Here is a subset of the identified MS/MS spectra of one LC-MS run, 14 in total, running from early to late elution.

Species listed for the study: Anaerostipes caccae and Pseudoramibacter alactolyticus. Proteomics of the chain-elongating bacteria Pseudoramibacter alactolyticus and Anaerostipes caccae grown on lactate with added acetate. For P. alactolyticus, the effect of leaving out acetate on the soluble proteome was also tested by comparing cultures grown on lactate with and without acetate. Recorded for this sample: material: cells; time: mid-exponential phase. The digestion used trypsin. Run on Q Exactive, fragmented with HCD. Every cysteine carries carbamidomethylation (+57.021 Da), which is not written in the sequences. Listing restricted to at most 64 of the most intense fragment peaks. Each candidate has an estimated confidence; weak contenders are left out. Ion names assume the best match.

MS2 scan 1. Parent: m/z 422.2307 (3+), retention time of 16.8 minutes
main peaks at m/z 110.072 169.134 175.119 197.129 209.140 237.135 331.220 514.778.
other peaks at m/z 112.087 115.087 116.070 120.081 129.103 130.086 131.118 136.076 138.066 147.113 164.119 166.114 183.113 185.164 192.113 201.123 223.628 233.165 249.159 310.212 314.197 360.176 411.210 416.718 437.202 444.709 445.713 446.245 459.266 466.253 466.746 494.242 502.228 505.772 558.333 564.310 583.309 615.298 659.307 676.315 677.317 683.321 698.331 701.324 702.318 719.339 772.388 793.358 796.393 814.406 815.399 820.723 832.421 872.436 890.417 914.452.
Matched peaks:
m/z 175.12: y1 +R
m/z 331.22: y2 +R
m/z 166.11: y2²⁺
m/z 446.25: y3 +D
m/z 223.63: y3²⁺
m/z 719.34: y6 +SAD
m/z 360.18: y6²⁺
m/z 832.42: y7 +I
m/z 416.72: y7²⁺
m/z 466.25: y8²⁺ +V
m/z 514.78: y9²⁺ +P
m/z 564.31: y10²⁺ +V
m/z 237.14: b2 +HV
m/z 314.20: y2-NH3
m/z 701.32: y6-H2O
m/z 702.32: y6-NH3
m/z 814.41: y7-H2O
m/z 815.40: y7-NH3
m/z 914.45: y8-NH3
m/z 505.77: y9-H2O²⁺
m/z 209.14: a2
m/z 169.13: VP-CO internal
m/z 183.11: IS-H2O internal
m/z 197.13: VP internal
m/z 201.12: IS internal
m/z 310.21: PVI internal
m/z 583.31: PVISAD internal
m/z 110.07: immonium H
m/z 112.09: immonium R-NH3
Best hit: HVPVISADDRR, high

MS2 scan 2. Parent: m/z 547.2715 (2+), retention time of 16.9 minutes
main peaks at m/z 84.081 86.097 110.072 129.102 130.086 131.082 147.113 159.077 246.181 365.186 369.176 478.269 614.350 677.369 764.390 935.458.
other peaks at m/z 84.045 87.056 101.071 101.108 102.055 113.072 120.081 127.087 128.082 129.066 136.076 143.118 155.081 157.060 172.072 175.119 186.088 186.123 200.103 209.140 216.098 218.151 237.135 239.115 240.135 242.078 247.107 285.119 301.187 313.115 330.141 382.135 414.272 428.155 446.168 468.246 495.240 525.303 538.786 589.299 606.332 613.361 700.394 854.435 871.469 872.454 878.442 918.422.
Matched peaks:
m/z 147.11: y1 +K
m/z 218.15: y2 +A
m/z 365.19: y3 +M(ox)
m/z 478.27: y4 +L
m/z 606.33: y5 +Q
m/z 677.37: y6 +A
m/z 764.39: y7 +S
m/z 878.44: y8 +N
m/z 935.46: y9 +G
m/z 159.08: b2 +SA
m/z 216.10: b3 +G
m/z 330.14: b4 +N
m/z 129.10: y1-H2O
m/z 130.09: y1-NH3
m/z 301.19: y3-CH4SO
m/z 414.27: y4-CH4SO
m/z 589.30: y5-NH3
m/z 871.47: y9-CH4SO
m/z 495.24: y10-NH3²⁺
m/z 313.12: b4-NH3
m/z 131.08: a2
m/z 129.07: AG internal
m/z 172.07: GN internal
m/z 200.10: AQ internal
m/z 84.05: immonium Q-NH3
m/z 84.08: immonium K-NH3
m/z 86.10: immonium L/I
m/z 87.06: immonium N
m/z 101.07: immonium Q
m/z 101.11: immonium K
Best hit: SAGNSAQLM(ox)AK, high

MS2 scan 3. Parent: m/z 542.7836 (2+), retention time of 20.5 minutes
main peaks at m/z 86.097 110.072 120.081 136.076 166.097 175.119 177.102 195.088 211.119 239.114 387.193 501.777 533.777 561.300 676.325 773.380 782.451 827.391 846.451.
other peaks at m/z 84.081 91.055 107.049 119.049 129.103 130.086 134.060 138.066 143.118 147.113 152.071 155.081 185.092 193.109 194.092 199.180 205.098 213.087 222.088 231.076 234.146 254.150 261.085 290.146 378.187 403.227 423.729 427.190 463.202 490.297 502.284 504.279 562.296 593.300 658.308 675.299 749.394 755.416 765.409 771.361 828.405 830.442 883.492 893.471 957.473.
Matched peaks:
m/z 175.12: y1 +R
m/z 749.39: y7
m/z 846.45: y8 +P
m/z 423.73: y8²⁺
m/z 239.11: b2 +HT
m/z 463.20: y4-NH3
m/z 782.45: y8-CH4SO
m/z 211.12: a2
m/z 533.78: precursor-H2O²⁺
m/z 254.15: PGV internal
m/z 86.10: immonium L/I
m/z 110.07: immonium H
Best hit: HTPGVLSM(ox)AR, fairly high

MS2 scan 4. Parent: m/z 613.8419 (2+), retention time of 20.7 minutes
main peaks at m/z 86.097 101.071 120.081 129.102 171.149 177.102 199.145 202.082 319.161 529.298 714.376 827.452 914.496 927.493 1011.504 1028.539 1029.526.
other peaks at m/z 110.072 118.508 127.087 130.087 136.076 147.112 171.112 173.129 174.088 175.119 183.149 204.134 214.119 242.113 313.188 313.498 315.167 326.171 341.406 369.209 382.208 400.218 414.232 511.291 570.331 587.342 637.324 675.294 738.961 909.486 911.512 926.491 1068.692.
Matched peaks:
m/z 147.11: y1 +K
m/z 204.13: y2 +G
m/z 319.16: y3 +D
m/z 529.30: y5 +PI
m/z 714.38: y7 +GQ
m/z 827.45: y8 +L
m/z 414.23: y8²⁺
m/z 914.50: y9 +S
m/z 1028.54: y10 +N
m/z 199.15: b2 +VV
m/z 313.19: b3 +N
m/z 400.22: b4 +S
m/z 570.33: b6 +LG
m/z 129.10: y1-H2O
m/z 130.09: y1-NH3
m/z 511.29: y5-H2O
m/z 1011.50: y10-NH3
m/z 382.21: b4-H2O
m/z 171.15: a2
m/z 171.11: LG internal
m/z 174.09: NS-CO internal
m/z 202.08: NS internal
m/z 214.12: VN internal
m/z 315.17: NSL internal
m/z 326.17: PID internal
m/z 86.10: immonium L/I
m/z 101.07: immonium Q
Best hit: VVNSLGQPIDGK, high

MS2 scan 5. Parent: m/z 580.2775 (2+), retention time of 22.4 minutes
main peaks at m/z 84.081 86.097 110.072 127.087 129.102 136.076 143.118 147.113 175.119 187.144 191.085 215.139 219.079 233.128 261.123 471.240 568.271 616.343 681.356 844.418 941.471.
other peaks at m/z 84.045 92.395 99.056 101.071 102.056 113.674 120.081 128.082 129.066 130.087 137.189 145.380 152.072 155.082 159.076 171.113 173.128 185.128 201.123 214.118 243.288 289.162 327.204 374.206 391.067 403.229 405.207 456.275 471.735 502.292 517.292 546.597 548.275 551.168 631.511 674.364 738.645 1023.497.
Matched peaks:
m/z 175.12: y1 +R
m/z 405.21: y3 +TE
m/z 568.27: y4 +Y
m/z 681.36: y5 +I
m/z 844.42: y6 +Y
m/z 941.47: y7 +P
m/z 471.24: y7²⁺
m/z 219.08: b2 +M(ox)A
m/z 155.08: b2-CH4SO
m/z 191.09: a2
m/z 548.28: precursor-CH4SO²⁺
m/z 374.21: PYI internal
m/z 84.05: immonium E-H2O
m/z 86.10: immonium L/I
m/z 102.06: immonium E
m/z 136.08: immonium Y
Best hit: M(ox)APYIYTER, high

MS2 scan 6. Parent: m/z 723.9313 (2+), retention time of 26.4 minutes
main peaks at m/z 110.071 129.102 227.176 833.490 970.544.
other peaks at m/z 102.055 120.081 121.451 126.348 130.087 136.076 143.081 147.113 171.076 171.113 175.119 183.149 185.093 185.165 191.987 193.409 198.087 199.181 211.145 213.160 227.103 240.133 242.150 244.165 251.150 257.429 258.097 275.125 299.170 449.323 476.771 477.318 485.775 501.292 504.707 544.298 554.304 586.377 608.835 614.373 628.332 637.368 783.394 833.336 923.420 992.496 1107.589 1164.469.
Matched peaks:
m/z 175.12: y1 +R
m/z 637.37: y5
m/z 833.49: y7 +PV
m/z 970.54: y8 +H
m/z 485.78: y8²⁺
m/z 1107.59: y9 +H
m/z 554.30: y9²⁺
m/z 227.18: b2 +IL
m/z 477.32: b4 +IH
m/z 614.37: b5 +H
m/z 476.77: y8-H2O²⁺
m/z 199.18: a2
m/z 449.32: a4
m/z 586.38: a5
m/z 185.17: VI-CO internal
m/z 213.16: VI internal
m/z 251.15: IH internal
m/z 275.13: HH internal
m/z 501.29: LIHH internal
m/z 110.07: immonium H
m/z 136.08: immonium Y
Best hit: ILIHHPVIYVSR, high

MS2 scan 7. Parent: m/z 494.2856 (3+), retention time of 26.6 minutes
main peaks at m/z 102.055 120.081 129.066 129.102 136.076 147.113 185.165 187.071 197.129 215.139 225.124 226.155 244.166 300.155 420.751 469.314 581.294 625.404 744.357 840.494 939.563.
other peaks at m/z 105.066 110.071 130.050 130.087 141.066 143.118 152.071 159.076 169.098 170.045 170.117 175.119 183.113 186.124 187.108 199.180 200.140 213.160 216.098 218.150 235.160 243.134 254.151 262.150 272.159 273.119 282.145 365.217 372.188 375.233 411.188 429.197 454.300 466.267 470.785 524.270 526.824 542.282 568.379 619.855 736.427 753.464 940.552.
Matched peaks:
m/z 147.11: y1 +K
m/z 244.17: y2 +P
m/z 469.31: y4 +PK
m/z 235.16: y4²⁺
m/z 568.38: y5 +V
m/z 625.40: y6 +G
m/z 753.46: y7 +Q
m/z 840.49: y8 +S
m/z 420.75: y8²⁺
m/z 939.56: y9 +V
m/z 526.82: y10²⁺ +I
m/z 619.86: y12²⁺ +GE
m/z 243.13: b2 +EI
m/z 300.16: b3 +G
m/z 429.20: b4 +E
m/z 542.28: b5 +I
m/z 129.10: y1-H2O
m/z 130.09: y1-NH3
m/z 226.16: y2-H2O
m/z 225.12: b2-H2O
m/z 282.15: b3-H2O
m/z 411.19: b4-H2O
m/z 524.27: b5-H2O
m/z 102.06: a1
m/z 215.14: a2
m/z 272.16: a3
m/z 159.08: GE-CO internal
m/z 169.10: VS-H2O internal
m/z 185.17: IV-CO internal
m/z 187.07: GE internal
m/z 187.11: VS internal
m/z 197.13: VP internal
m/z 213.16: IV internal
m/z 216.10: SQ internal
m/z 254.15: GVP internal
m/z 273.12: SQG internal
m/z 372.19: VSQG internal
Best hit: EIGEIVSQGVPKPK, high
Further peaks fit a co-eluting peptide: ELYDTFAK (2+, m/z 493.75): y2 218.15, y3 365.22, y4 466.27, y5 581.29, y6 744.36

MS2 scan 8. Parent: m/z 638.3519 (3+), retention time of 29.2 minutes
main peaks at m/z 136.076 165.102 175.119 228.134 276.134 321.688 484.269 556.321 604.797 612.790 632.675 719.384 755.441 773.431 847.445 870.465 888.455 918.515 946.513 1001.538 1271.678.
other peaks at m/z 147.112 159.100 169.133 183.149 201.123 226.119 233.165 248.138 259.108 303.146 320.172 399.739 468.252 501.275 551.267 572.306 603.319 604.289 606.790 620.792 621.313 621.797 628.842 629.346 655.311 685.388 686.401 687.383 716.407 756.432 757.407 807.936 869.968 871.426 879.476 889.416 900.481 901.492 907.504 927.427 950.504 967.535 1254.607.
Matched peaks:
m/z 175.12: y1 +R
m/z 321.69: y5²⁺
m/z 967.54: y8 +PID
m/z 484.27: y8²⁺
m/z 556.32: b6
m/z 719.38: b7 +Y
m/z 847.45: b8 +Q
m/z 946.51: b9 +V
m/z 1271.68: b12 +PID
m/z 869.97: b16²⁺
m/z 950.50: y8-NH3
m/z 918.52: a9
m/z 632.68: precursor-NH3³⁺
m/z 228.13: IGG internal
m/z 136.08: immonium Y
m/z 870.47: b16²⁺+i
Best hit: RIGGATYQVPIDVRPDR, high

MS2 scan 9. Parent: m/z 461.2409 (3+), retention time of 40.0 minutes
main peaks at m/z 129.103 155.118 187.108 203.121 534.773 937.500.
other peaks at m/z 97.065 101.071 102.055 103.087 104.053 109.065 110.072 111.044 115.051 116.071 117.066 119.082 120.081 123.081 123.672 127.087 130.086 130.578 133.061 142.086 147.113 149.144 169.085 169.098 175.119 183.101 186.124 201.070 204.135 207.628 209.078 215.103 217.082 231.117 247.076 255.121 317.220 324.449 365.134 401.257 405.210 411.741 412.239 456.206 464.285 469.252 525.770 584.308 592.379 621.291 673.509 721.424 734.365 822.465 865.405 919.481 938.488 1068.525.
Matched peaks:
m/z 147.11: y1 +K
m/z 204.14: y2 +G
m/z 317.22: y3 +L
m/z 464.29: y4 +F
m/z 592.38: y5 +K
m/z 721.42: y6 +E
m/z 822.47: y7 +T
m/z 411.74: y7²⁺
m/z 937.50: y8 +D
m/z 469.25: y8²⁺
m/z 1068.53: y9 +M
m/z 534.77: y9²⁺
m/z 584.31: y10²⁺ +V
m/z 215.10: b2 +DV
m/z 129.10: y1-H2O
m/z 130.09: y1-NH3
m/z 186.12: y2-H2O
m/z 919.48: y8-H2O
m/z 525.77: y9-H2O²⁺
m/z 187.11: a2
m/z 203.12: VM-CO internal
m/z 217.08: DT internal
m/z 231.12: VM internal
m/z 247.08: MD internal
m/z 405.21: EKF internal
m/z 102.06: immonium E
m/z 104.05: immonium M
m/z 120.08: immonium F
Best hit: DVVMDTEKFLGK, high

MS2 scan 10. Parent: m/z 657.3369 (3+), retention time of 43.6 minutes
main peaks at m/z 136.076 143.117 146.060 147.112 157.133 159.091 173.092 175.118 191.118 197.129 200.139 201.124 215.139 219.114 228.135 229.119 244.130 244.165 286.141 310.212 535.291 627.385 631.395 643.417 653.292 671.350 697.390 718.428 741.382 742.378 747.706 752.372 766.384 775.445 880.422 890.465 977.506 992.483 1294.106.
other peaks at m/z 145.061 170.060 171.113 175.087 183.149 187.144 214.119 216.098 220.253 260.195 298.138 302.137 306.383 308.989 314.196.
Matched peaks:
m/z 175.12: y1 +R
m/z 631.40: y5
m/z 718.43: y6 +S
m/z 775.45: y7 +G
m/z 890.47: y8 +D
m/z 977.51: y9 +S
m/z 216.10: b2 +TN
m/z 653.29: b7
m/z 766.38: b8 +L
m/z 880.42: b10 +GG
m/z 214.12: GGV internal
m/z 228.14: LGG internal
m/z 310.21: PLV internal
Best hit: TNHSGGVLGGISDGSPLVFR, fairly high

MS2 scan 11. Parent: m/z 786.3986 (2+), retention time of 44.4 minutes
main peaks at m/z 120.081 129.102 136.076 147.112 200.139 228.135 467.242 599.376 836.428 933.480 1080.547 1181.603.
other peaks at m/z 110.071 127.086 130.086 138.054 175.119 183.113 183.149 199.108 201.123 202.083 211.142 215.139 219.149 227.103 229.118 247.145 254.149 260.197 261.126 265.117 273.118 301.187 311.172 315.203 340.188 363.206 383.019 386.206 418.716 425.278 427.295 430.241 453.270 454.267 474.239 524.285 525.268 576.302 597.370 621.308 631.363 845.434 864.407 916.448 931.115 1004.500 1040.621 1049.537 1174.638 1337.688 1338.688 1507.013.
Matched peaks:
m/z 175.12: y1 +R
m/z 836.43: y8
m/z 418.72: y8²⁺
m/z 933.48: y9 +P
m/z 467.24: y9²⁺
m/z 1080.55: y10 +F
m/z 1181.60: y11 +T
m/z 228.14: b3 +GGL
m/z 916.45: y9-NH3
m/z 474.24: b5-H2O
m/z 621.31: b6-H2O
m/z 200.14: a3
m/z 183.11: IS-H2O internal
m/z 201.12: IS internal
m/z 202.08: GSG internal
m/z 261.13: PY internal
m/z 265.12: YT internal
m/z 525.27: LYTF internal
m/z 120.08: immonium F
m/z 136.08: immonium Y
Best hit: GGLYTFPPYISGSGR, high

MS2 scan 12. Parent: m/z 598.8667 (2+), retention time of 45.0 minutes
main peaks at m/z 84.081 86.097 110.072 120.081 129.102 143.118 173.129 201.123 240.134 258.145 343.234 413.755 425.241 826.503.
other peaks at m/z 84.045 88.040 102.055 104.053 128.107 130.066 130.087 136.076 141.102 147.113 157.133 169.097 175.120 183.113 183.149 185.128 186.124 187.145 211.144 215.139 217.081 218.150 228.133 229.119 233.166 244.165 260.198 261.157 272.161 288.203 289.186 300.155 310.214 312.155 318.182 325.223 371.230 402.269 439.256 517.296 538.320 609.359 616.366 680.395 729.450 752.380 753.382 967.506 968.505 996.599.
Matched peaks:
m/z 147.11: y1 +K
m/z 218.15: y2 +A
m/z 289.19: y3 +A
m/z 402.27: y4 +L
m/z 517.30: y5 +D
m/z 616.37: y6 +V
m/z 729.45: y7 +I
m/z 826.50: y8 +P
m/z 413.76: y8²⁺
m/z 996.60: y10 +GI
m/z 201.12: b2 +VT
m/z 258.15: b3 +G
m/z 371.23: b4 +I
m/z 129.10: y1-H2O
m/z 130.09: y1-NH3
m/z 272.16: y3-NH3
m/z 183.11: b2-H2O
m/z 240.13: b3-H2O
m/z 173.13: a2
m/z 343.23: a4
m/z 157.13: LA-CO internal
m/z 183.15: IP-CO internal
m/z 185.13: LA internal
m/z 211.14: IP internal
m/z 229.12: DL internal
m/z 300.16: DLA internal
m/z 310.21: PIV internal
m/z 425.24: PIVD internal
m/z 538.32: PIVDL internal
m/z 609.36: PIVDLA internal
m/z 84.08: immonium K-NH3
m/z 86.10: immonium L/I
m/z 88.04: immonium D
Best hit: VTGIPIVDLAAK, high

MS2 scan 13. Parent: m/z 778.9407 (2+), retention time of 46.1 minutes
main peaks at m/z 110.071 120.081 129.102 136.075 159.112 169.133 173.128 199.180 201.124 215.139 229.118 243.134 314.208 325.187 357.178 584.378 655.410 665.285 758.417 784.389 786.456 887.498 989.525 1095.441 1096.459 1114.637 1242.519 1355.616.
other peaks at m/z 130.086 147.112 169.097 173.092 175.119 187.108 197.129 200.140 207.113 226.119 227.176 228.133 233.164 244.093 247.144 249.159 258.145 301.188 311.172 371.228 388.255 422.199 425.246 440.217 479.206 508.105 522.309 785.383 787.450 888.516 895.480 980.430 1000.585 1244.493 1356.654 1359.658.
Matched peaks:
m/z 147.11: y1 +K
m/z 388.26: y3 +QL
m/z 584.38: y5 +PV
m/z 655.41: y6 +A
m/z 786.46: y7 +M
m/z 887.50: y8 +T
m/z 1000.59: y9 +I
m/z 1114.64: y10 +N
m/z 201.12: b2 +TV
m/z 314.21: b3 +L
m/z 129.10: y1-H2O
m/z 130.09: y1-NH3
m/z 371.23: y3-NH3
m/z 425.25: b4-H2O
m/z 173.13: a2
m/z 169.10: AP internal
m/z 169.13: PV-CO internal
m/z 197.13: PV internal
m/z 200.14: NI-CO internal
m/z 215.14: IT internal
m/z 228.13: NI internal
m/z 243.13: LE internal
m/z 244.09: EN internal
m/z 325.19: PVQ internal
m/z 357.18: LEN internal
Best hit: TVLENITMAPVQLK, high

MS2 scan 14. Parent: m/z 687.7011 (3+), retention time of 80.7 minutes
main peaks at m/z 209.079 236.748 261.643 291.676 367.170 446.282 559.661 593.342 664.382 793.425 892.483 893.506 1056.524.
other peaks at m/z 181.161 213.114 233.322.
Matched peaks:
m/z 593.34: y5
m/z 664.38: y6 +A
m/z 793.43: y7 +E
m/z 892.48: y8 +V
m/z 1056.52: b10
Best hit: LAQGETLDDLLVEAFATVR, fairly high